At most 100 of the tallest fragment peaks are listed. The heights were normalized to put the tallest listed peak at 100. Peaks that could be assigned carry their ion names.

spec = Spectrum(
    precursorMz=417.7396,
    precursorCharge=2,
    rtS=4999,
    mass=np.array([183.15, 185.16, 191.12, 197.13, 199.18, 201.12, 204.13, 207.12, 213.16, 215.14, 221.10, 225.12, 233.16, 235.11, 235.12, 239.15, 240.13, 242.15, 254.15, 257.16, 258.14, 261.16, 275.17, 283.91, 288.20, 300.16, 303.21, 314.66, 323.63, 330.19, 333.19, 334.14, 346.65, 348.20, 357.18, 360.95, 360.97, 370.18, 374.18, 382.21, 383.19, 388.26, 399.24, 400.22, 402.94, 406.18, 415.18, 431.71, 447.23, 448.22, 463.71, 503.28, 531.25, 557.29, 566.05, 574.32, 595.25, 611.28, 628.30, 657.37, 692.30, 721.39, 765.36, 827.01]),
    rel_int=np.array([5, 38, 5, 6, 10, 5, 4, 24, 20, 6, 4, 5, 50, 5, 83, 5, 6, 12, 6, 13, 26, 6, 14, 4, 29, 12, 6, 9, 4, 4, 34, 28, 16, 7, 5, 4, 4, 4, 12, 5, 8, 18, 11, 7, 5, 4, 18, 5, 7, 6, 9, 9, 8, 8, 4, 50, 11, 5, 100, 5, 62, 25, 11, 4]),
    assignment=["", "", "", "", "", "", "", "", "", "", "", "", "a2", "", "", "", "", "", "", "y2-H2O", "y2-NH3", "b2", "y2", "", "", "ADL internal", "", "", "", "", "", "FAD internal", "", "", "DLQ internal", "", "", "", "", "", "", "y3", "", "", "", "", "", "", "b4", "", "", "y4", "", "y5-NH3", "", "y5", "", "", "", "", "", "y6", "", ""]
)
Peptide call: LFADLQK (very high, 99%)
Chemical formula: C39H63N9O11; Share of listed intensity explained: 29%; Cleavages seen: 5 of 6; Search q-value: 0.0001; Source protein: Pentapeptide repeat family protein (CT1045, Q8KDK2); Taxon: Chlorobaculum tepidum; Observed mass: 833.465 Da; Order not shown by the fragments: Q6-K7
Apparently also in the isolation window: VLIPHPM(+15.99)DTGR (3+), giving 213.16 (b2) | 333.19 (y3) | 448.22 (y4) | 595.25 (y5) | 692.30 (y6)

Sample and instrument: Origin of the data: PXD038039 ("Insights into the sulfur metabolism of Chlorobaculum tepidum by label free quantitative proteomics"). Derived from Chlorobaculum tepidum TLS. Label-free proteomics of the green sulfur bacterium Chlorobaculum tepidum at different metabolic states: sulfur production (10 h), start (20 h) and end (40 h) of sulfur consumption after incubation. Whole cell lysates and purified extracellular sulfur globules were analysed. The sample: material: whole cell lysate; time: 40 hours post incubation. Digestion protease: trypsin. Precursor fragmentation: HCD.